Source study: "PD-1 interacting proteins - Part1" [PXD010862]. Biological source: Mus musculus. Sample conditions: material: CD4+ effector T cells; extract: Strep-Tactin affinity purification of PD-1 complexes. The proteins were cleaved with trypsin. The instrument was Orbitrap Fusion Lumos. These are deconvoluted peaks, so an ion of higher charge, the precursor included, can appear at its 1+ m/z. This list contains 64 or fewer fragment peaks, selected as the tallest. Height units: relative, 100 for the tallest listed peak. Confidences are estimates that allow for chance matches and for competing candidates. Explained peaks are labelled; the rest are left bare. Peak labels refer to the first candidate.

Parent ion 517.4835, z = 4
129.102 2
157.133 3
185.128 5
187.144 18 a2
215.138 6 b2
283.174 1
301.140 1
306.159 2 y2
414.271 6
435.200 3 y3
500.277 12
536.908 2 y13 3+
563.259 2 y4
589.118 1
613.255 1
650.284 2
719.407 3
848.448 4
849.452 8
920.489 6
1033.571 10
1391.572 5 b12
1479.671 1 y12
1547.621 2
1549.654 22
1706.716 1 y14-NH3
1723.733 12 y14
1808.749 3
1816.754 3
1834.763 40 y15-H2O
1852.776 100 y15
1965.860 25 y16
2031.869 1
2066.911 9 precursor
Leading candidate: TLEDEAKTHEAQIQEMR, carrying a calcium ion in place of two protons (+37.947 Da) at an undetermined site (90%)